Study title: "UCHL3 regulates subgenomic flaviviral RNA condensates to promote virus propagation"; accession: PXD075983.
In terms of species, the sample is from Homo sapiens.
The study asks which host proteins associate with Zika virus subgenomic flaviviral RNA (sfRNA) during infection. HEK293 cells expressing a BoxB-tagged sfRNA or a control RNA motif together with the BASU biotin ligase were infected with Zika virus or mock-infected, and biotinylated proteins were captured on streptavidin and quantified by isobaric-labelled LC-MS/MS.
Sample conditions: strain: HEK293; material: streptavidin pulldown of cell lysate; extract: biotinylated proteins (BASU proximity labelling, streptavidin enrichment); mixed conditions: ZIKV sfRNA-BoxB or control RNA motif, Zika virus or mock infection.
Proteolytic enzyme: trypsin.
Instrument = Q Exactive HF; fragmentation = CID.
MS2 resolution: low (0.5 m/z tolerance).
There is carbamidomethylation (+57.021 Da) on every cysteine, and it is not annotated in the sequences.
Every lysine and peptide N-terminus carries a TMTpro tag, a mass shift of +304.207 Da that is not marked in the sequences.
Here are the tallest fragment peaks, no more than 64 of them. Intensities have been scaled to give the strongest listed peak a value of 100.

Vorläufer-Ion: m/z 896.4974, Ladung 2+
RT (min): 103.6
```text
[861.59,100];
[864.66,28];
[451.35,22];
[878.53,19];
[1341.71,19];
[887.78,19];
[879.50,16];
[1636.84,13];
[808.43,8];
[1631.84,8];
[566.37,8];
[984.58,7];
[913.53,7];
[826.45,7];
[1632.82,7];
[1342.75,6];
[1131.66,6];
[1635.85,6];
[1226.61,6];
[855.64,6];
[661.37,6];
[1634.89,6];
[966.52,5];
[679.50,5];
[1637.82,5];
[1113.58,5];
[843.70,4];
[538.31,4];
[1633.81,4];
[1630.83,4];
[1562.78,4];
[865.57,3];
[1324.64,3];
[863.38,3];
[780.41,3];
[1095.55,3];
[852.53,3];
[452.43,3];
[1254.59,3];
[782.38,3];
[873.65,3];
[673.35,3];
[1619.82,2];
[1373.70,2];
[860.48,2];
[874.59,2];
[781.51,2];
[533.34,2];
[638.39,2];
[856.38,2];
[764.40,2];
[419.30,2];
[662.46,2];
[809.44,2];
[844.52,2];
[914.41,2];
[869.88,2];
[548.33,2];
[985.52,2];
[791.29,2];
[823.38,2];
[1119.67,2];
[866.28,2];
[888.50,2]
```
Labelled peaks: 419.30 -> b1, 451.35 -> y1, 452.43 -> y1 iso1, 533.34 -> b2, 548.33 -> y2-H2O, 566.37 -> y2, 661.37 -> b3, 679.50 -> y3, 780.41 -> a4, 808.43 -> b4, 826.45 -> y4, 861.59 -> b5-H2O, 879.50 -> b5, 887.78 -> parent-H2O++, 913.53 -> y5, 914.41 -> y5 iso1, 966.52 -> b6, 984.58 -> y6, 985.52 -> y6 iso1, 1095.55 -> b7-H2O, 1113.58 -> b7, 1131.66 -> y7, 1226.61 -> b8, 1324.64 -> b9-NH3, 1341.71 -> b9, 1342.75 -> b9 iso1, 1373.70 -> y9
Candidates, best first:
  NNQFASFIDK (confidence 0.99)
Formula: C69[13C]14H128N16[15N]4O23 | Error: -0.5 ppm | Matched intensity: 62% | Neutral mass: 1790.980 Da | Peptide ends: one end was not made by the enzyme | Order taken from the database: none